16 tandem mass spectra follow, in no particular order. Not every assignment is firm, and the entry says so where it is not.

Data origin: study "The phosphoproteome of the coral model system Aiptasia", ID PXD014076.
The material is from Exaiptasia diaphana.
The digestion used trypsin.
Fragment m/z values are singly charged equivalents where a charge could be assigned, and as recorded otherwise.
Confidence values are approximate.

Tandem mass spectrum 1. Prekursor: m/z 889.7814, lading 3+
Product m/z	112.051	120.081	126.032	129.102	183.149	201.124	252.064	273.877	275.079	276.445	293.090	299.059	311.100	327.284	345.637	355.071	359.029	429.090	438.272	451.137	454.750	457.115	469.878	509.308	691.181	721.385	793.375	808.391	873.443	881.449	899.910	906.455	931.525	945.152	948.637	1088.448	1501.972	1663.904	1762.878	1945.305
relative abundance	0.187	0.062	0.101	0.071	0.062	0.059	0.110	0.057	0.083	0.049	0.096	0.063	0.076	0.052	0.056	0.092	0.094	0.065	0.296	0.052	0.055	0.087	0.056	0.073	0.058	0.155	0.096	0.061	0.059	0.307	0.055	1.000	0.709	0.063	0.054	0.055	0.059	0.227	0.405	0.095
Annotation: 120.081 immonium F, 129.102 y1-18, 438.272 y4, 509.308 y5, 721.385 y7, 793.375 b7, 881.449 y17^2+, 906.455 b8, 931.525 y9, 1663.904 y17-98
Candidate peptides:
  KDSSEVFIPPVS[Phospho]PSSVPLPDAPPPK (60%)
  KDSSEVFIPPVSPS[Phospho]SVPLPDAPPPK (15%)
  KDSSEVFIPPVSPSS[Phospho]VPLPDAPPPK (10%)
Neutral mass: 2666.322 Da

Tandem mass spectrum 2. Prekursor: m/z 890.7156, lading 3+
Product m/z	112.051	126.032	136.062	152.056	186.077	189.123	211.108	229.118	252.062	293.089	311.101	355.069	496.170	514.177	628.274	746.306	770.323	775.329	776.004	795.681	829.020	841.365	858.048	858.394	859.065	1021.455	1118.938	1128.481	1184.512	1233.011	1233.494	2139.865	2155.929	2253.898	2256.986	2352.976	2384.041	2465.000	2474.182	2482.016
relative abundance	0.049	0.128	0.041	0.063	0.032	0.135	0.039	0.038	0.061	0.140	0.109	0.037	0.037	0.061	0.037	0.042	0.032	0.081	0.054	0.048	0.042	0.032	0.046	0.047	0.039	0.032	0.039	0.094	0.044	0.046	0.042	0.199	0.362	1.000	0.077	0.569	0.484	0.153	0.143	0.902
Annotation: 189.123 y2, 229.118 int. DL, 1021.455 b18-98^2+, 1118.938 b19-17^2+, 2139.865 b18, 2155.929 b19-98, 2253.898 b19, 2352.976 b20, 2384.041 b21-98, 2465.000 b21-17, 2482.016 b21
Candidate peptides:
  AAYNETKRDDLDDHS[Phospho]QEANVEVA (45%)
  AAYNET[Phospho]KRDDLDDHSQEANVEVA (10%)
  another sequence or form (45%)
Neutral mass: 2669.125 Da

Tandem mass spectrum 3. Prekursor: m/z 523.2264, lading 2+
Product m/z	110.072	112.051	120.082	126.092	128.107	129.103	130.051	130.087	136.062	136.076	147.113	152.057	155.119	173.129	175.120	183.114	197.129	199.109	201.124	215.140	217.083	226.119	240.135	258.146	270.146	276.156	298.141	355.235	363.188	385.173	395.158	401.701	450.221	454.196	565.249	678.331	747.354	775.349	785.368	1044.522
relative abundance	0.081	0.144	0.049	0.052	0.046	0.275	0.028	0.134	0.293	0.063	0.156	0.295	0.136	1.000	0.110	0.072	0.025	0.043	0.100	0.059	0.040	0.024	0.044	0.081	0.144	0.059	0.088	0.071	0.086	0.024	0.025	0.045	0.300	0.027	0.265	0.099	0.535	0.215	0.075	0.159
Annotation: 129.103 y1-18, 130.087 y1-17, 147.113 y1, 173.129 a2, 183.114 b2-18, 201.124 b2, 217.083 int. SE, 258.146 y2-18, 270.146 b3-98, 276.156 y2, 363.188 y3, 450.221 y4, 565.249 y5, 678.331 y6, 747.354 y7-98
Candidate peptides:
  SLS[Phospho]LDSSEK (98%)
Explained intensity: 60%; Cleavages seen: 7 of 8; Neutral mass: 1044.438 Da; Order taken from the database: S1-L2

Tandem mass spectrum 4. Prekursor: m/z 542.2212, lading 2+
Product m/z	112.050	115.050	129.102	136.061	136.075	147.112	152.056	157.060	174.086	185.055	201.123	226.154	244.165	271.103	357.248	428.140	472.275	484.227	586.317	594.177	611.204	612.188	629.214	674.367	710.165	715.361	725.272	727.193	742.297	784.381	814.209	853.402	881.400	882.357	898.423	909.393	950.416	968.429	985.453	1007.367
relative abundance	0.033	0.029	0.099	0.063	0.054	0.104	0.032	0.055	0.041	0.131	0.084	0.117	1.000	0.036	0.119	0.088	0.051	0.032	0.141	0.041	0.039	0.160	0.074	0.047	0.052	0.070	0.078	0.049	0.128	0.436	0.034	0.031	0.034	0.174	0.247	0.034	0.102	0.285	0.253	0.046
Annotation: 129.102 y1-18, 147.112 y1, 174.086 a2, 185.055 b2-17, 226.154 y2-18, 244.165 y2, 271.103 b3-98, 357.248 y3, 472.275 y4, 586.317 y5, 629.214 b6-98, 710.165 b6-17, 715.361 y6, 727.193 b6, 742.297 b7-98, 784.381 y7-98, 882.357 y7, 898.423 y8-98
Candidate peptides:
  SNS[Phospho]ENDIPK (99%)
Explained intensity: 65%; Cleavages seen: 7 of 8; Neutral mass: 1082.428 Da; Order taken from the database: S1-N2

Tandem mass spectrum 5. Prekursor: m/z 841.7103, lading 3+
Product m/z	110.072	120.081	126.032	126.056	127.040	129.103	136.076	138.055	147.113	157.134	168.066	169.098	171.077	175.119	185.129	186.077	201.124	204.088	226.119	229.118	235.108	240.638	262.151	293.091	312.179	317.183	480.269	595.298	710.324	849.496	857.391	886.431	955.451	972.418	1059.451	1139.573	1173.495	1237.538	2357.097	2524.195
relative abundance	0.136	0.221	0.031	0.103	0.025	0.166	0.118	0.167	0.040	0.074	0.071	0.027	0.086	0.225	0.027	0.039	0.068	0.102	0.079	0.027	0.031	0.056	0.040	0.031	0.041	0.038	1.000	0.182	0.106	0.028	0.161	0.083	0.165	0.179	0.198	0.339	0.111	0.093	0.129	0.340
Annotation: 110.072 immonium H, 120.081 immonium F, 157.134 a2, 169.098 int. PA, 175.119 y1, 185.129 b2, 201.124 int. DL-28, 229.118 int. DL, 240.638 y4^2+, 312.179 y2, 480.269 y4, 595.298 y5, 710.324 y6, 857.391 y7, 972.418 y8, 1059.451 y9, 1139.573 b11-98, 1173.495 y10, 1237.538 b11
Candidate peptides:
  ALS[Phospho]PIRESSTDLNSDFDDPAHR (70%)
  ALSPIRES[Phospho]STDLNSDFDDPAHR (10%)
  ALSPIRESS[Phospho]TDLNSDFDDPAHR (10%)
Neutral mass: 2522.109 Da

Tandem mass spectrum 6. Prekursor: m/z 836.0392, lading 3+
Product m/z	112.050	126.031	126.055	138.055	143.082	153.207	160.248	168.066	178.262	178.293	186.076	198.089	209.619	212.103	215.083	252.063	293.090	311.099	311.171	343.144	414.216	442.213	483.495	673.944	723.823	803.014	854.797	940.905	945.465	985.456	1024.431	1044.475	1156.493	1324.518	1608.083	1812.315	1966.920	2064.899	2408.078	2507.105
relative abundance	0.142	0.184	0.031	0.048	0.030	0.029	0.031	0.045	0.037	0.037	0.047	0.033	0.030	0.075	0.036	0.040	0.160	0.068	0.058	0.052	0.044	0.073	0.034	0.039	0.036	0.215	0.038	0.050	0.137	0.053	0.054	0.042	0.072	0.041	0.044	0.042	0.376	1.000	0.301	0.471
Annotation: 311.171 b3, 343.144 int. PNM, 414.216 a4, 442.213 b4, 803.014 y22^3+, 940.905 y17^2+, 945.465 y9, 1024.431 y19-17^2+, 1966.920 y19-98, 2064.899 y19
Candidate peptides:
  VPNMPSPDNSARQS[Phospho]PSNDNALSK (50%)
  VPNMPSPDNS[Phospho]ARQSPSNDNALSK (5%)
  another sequence or form (45%)
Neutral mass: 2505.096 Da

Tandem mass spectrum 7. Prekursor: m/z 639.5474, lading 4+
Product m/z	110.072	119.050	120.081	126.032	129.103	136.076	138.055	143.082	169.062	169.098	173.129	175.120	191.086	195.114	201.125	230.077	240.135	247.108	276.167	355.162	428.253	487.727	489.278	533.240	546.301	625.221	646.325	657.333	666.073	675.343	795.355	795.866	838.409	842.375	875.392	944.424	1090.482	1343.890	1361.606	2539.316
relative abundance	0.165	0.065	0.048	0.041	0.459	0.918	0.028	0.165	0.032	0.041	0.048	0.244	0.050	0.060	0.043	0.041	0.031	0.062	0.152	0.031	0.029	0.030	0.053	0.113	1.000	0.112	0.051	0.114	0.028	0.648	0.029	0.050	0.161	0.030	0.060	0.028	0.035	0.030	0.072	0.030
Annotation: 136.076 immonium Y, 173.129 int. VT-28, 175.120 y1, 191.086 a2, 201.125 int. VT, 230.077 int. ND, 276.167 y2, 428.253 int. KGEL, 489.278 y4, 533.240 b5, 546.301 y5, 646.325 b6, 657.333 y6-18, 675.343 y6, 795.355 b14^2+, 838.409 y7, 875.392 b8, 1361.606 b12
Candidate peptides:
  SMKGELNDNEKDLDQYEGNVTR (99%)
Explained intensity: 71%; Cleavages seen: 11 of 21; Neutral mass: 2554.160 Da; Order taken from the database: S1-E5, N7-D8, N9-D12, L13-D14, N19-V20

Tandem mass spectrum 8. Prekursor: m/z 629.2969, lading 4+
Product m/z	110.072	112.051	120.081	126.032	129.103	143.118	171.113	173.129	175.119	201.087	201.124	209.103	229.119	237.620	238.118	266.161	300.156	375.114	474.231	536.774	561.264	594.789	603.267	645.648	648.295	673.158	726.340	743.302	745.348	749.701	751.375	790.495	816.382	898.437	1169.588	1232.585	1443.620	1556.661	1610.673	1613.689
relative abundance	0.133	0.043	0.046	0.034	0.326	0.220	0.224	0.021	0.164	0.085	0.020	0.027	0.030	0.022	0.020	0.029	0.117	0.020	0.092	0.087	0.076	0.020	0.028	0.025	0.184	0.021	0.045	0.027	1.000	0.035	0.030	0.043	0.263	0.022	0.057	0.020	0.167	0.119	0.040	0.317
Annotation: 110.072 immonium H, 120.081 immonium F, 143.118 a2, 171.113 b2, 175.119 y1, 201.087 int. AE, 209.103 int. AH, 237.620 y4^2+, 266.161 int. HK, 300.156 b3, 474.231 y4, 561.264 y5, 648.295 y6, 726.340 y14^2+, 745.348 y7, 816.382 y8, 898.437 y17-98^2+
Candidate peptides:
  VAEIAHKFS[Phospho]FSEGSKAPSSPSDR (75%)
  VAEIAHKFSFS[Phospho]EGSKAPSSPSDR (10%)
  VAEIAHKFSFSEGS[Phospho]KAPSSPSDR (5%)
Neutral mass: 2513.158 Da

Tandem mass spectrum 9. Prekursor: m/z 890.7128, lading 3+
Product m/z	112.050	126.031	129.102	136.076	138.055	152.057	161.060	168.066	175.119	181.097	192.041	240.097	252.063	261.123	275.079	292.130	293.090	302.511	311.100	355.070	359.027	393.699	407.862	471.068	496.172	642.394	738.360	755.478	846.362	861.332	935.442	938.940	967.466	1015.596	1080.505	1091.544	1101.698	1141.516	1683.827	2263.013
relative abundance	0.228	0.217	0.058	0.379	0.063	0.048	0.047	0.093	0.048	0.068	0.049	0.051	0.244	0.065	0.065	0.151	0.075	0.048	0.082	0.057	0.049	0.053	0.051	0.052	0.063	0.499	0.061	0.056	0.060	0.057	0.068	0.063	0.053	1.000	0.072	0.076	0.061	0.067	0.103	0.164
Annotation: 136.076 immonium Y, 175.119 y1, 261.123 int. PY, 292.130 b2, 642.394 y5, 755.478 y6, 1015.596 y8
Candidate peptides:
  YQEEQSSDDDNYT[Phospho]PYIPLKER (50%)
  YQEEQS[Phospho]SDDDNYTPYIPLKER (20%)
  YQEEQSS[Phospho]DDDNYTPYIPLKER (15%)
  YQEEQSSDDDNY[Phospho]TPYIPLKER (5%)
Neutral mass: 2669.117 Da

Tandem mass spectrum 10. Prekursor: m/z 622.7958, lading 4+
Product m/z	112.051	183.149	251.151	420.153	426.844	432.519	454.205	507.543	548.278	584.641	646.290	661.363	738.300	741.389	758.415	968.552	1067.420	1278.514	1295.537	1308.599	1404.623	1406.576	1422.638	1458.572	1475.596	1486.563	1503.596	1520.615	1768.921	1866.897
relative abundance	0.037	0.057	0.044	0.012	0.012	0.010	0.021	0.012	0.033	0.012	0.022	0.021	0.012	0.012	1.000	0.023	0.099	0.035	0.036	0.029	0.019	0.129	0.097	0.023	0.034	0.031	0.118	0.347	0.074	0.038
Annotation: 251.151 b2, 426.844 b11^3+, 454.205 int. PNQN, 507.543 b13^3+, 548.278 y5, 661.363 y6, 741.389 y7-17, 758.415 y7, 968.552 y9, 1067.420 b9, 1278.514 b11, 1308.599 b12-98, 1406.576 b12, 1422.638 b13-98, 1503.596 b13-17, 1520.615 b13
Candidate peptides:
  LHS[Phospho]GKSFDDPNQNPIPLNTASR (45%)
  LHSGKS[Phospho]FDDPNQNPIPLNTASR (40%)
Neutral mass: 2487.154 Da

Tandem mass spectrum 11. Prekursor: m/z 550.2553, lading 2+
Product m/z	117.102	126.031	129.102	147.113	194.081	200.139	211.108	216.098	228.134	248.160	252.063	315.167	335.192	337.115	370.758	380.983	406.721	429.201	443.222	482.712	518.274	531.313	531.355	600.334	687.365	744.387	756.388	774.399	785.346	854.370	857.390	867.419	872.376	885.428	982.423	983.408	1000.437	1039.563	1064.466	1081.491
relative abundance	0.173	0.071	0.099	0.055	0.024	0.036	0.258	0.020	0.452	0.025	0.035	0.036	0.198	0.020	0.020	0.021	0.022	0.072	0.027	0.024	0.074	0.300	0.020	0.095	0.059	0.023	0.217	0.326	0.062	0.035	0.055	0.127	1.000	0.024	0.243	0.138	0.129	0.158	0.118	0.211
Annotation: 129.102 y1-18, 147.113 y1, 200.139 a2, 211.108 b2-17, 216.098 int. QS, 228.134 b2, 248.160 y2, 315.167 b3, 335.192 y3, 531.313 y5, 600.334 y6-98, 687.365 y7-98, 774.399 y8-98, 785.346 y7, 854.370 y8-18, 872.376 y8, 982.423 y9-18, 983.408 y9-17, 1000.437 y9
Candidate peptides:
  VQSSS[Phospho]PVSTK (95%)
Explained intensity: 70%; Cleavages seen: 7 of 9; Neutral mass: 1098.496 Da; Order taken from the database: S4-S5, P6-V7

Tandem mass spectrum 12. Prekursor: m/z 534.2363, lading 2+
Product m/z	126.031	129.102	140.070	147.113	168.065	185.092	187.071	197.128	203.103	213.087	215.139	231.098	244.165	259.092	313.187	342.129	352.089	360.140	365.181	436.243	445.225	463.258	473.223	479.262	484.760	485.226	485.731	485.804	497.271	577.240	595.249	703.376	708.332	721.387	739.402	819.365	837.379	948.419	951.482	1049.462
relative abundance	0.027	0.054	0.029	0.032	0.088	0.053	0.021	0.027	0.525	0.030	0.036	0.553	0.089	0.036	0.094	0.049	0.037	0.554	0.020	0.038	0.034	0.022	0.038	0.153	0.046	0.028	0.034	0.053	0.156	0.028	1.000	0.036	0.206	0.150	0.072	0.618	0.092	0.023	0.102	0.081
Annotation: 129.102 y1-18, 147.113 y1, 185.092 int. PS, 203.103 a2, 213.087 b2-18, 231.098 b2, 244.165 y2, 259.092 int. EE, 313.187 y3-98, 342.129 b3-18, 352.089 int. PSS[Phospho], 360.140 b3, 473.223 b4, 497.271 y5-98, 577.240 y5-18, 595.249 y5, 708.332 y6, 739.402 y7-98, 819.365 y7-18, 837.379 y7
Candidate peptides:
  TEEIPSS[Phospho]PK (95%)
Explained intensity: 80%; Cleavages seen: 5 of 8; Neutral mass: 1066.458 Da; Order taken from the database: T1-E2, P5-S7

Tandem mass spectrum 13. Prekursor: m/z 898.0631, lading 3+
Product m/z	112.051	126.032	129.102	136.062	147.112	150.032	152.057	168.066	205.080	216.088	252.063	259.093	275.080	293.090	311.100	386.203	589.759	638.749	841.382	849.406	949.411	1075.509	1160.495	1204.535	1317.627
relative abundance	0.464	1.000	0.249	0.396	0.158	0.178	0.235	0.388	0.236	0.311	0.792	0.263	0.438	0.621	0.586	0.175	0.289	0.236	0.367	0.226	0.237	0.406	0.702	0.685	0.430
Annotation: 129.102 y1-18, 147.112 y1, 386.203 y3-18, 589.759 b10-98^2+, 638.749 b10^2+, 949.411 b8-98, 1075.509 y9, 1204.535 y10, 1317.627 y11
Candidate peptides:
  KIS[Phospho]QEDS[Phospho]VQTVIEENNNTVQEK (80%)
  KIS[Phospho]QEDSVQT[Phospho]VIEENNNTVQEK (5%)
  another sequence or form (15%)
Neutral mass: 2691.167 Da

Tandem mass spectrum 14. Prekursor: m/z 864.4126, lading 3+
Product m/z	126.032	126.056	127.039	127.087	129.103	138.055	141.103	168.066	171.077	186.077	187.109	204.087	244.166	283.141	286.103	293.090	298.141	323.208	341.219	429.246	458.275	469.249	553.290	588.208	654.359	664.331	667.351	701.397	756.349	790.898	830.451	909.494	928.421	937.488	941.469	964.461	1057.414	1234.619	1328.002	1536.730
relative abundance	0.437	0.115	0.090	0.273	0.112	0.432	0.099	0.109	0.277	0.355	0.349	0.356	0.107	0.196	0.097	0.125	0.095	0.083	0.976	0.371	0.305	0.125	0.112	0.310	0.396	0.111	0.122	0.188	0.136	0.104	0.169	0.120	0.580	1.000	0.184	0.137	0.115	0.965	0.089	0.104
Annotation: 129.103 y1-18, 244.166 y2, 298.141 int. EPA, 323.208 y3-18, 341.219 y3, 469.249 b8^2+, 553.290 b10^2+, 588.208 int. PPS[Phospho]PE, 667.351 b12^2+, 830.451 y8-98, 909.494 a8, 928.421 y8, 937.488 b8, 1234.619 b11
Candidate peptides:
  KSNRPPQEPAEVSDQPPS[Phospho]PEPPK (90%)
Explained intensity: 47%; Cleavages seen: 7 of 22; Neutral mass: 2590.216 Da; Order taken from the database: K1-E8, P9-A10, S13-Q15, P16-E20, P22-K23

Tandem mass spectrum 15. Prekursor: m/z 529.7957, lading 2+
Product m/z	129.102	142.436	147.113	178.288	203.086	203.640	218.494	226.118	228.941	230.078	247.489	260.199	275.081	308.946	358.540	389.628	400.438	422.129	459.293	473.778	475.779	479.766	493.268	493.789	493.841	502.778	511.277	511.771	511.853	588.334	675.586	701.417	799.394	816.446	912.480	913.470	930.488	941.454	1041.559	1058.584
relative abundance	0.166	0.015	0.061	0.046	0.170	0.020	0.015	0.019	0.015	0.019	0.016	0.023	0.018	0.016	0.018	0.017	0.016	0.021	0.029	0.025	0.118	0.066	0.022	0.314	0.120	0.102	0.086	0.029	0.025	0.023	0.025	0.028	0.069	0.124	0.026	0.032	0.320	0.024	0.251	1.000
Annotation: 129.102 y1-18, 147.113 y1, 226.118 b2-17, 260.199 y2, 459.293 y4, 588.334 y5, 701.417 y6, 799.394 b7, 816.446 y7, 912.480 b8, 913.470 y8-17, 930.488 y8, 1058.584 parent
Candidate peptides:
  KNDLEAQLK (99%)
Explained intensity: 54%; Cleavages seen: 7 of 8; Neutral mass: 1057.577 Da; Order taken from the database: A6-Q7

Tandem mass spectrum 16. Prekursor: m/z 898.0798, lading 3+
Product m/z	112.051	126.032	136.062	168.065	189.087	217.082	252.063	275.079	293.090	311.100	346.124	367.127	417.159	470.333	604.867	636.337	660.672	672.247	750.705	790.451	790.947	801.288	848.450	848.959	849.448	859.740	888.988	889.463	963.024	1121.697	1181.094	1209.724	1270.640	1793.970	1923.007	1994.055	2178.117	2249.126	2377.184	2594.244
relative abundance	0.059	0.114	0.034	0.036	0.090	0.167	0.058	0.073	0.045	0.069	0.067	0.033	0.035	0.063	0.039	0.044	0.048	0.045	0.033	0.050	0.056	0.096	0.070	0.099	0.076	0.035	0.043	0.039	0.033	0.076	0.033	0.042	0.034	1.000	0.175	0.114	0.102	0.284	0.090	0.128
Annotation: 189.087 a2, 217.082 b2, 346.124 b3, 417.159 b4, 470.333 y4, 604.867 y11^2+, 672.247 b7-98, 801.288 b8-98, 848.959 y15^2+, 888.988 y16-17^2+, 1121.697 y10, 1793.970 y16, 1923.007 y17, 1994.055 y18, 2178.117 y20-98, 2249.126 y21-98
Candidate peptides:
  SEEAS[Phospho]DAEPTEEESPVNVNKPIIK (90%)
Explained intensity: 65%; Cleavages seen: 10 of 23; Neutral mass: 2691.218 Da; Order taken from the database: S1-E2, S5-D6, T10-E13, P15-K20, P21-K24